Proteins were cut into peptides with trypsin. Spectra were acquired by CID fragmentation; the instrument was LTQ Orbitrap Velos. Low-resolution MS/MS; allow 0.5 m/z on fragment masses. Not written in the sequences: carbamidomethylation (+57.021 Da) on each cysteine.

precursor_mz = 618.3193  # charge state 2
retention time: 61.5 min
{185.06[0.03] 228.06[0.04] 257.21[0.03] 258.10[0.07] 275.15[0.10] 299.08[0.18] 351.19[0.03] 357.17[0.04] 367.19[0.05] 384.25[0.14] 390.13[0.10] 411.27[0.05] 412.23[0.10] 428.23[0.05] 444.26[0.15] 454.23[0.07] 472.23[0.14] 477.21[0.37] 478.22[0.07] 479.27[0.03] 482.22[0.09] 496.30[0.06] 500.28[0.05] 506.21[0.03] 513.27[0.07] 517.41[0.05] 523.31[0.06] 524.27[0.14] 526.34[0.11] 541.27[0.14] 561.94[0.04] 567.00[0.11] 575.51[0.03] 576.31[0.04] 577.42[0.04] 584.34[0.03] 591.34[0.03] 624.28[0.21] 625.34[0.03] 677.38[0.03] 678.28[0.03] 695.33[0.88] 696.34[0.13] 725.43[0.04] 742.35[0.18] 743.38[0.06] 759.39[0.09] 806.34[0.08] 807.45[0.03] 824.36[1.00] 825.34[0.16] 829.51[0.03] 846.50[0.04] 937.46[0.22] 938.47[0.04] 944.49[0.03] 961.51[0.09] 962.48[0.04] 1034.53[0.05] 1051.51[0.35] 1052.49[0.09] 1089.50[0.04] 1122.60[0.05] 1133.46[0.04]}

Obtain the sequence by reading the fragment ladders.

Taking the precursor at m/z 618.3193 with its charge of 2+, we get a neutral mass of 1234.624 Da.

y ladder, starting at 19.018 for water plus a proton, read from the C-terminus:
y2 275.15: +256.13 = a gap consistent with K/Q + K/Q
y3 390.13: +114.98 = D
y4 477.21: +87.08 = S
y5 624.28: +147.07 = F
y6 695.33: +71.05 = A
y7 824.36: +129.03 = E
y8 937.46: +113.10 = L/I
y9 1051.51: +114.05 = N
y10 1122.60: +71.09 = A
MH+ exceeds the last y ion by 113.03, corresponding to L/I

Take a proton (1.007) as the start and read the b series from the N-terminus:
b2 185.06: +184.05 = possibly A + L/I, or P + S
b3 299.08: +114.02 = N
b4 412.23: +113.15 = L/I
b5 541.27: +129.04 = E
b7 759.39: +218.12 = possibly A + F, or A + M(+15.99), or M + S
b8 846.50: +87.11 = S
b9 961.51: +115.01 = D
b10 1089.50: +127.99 = K/Q
Last b -> MH+ - H2O (whole peptide): 128.12 = K/Q

The spectrum matches LANLEAFSDQK, whose calculated mass is 1234.619 Da. Caveat: nothing in these steps tells L from I or K from Q.

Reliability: 99%
Peak identities: 275.15 [y2], 390.13 [y3], 477.21 [y4], 624.28 [y5], 695.33 [y6], 824.36 [y7], 937.46 [y8], 1051.51 [y9], 526.34 [y9^2], 1122.60 [y10], 561.94 [y10^2], 185.06 [b2], 299.08 [b3], 412.23 [b4], 541.27 [b5], 759.39 [b7], 846.50 [b8], 961.51 [b9], 1089.50 [b10], 257.21 [y2-H2O], 258.10 [y2-NH3], 677.38 [y6-H2O], 806.34 [y7-H2O], 1034.53 [y9-NH3], 523.31 [b5-H2O], 524.27 [b5-NH3], 742.35 [b7-NH3], 944.49 [b9-NH3], 384.25 [a4], 513.27 [a5], 584.34 [a6], 478.22 [y4 isotope], 625.34 [y5 isotope], 696.34 [y6 isotope], 743.38 [b7-NH3 isotope], 807.45 [y7-H2O isotope], 825.34 [y7 isotope], 938.47 [y8 isotope], 962.48 [b9 isotope], 1052.49 [y9 isotope]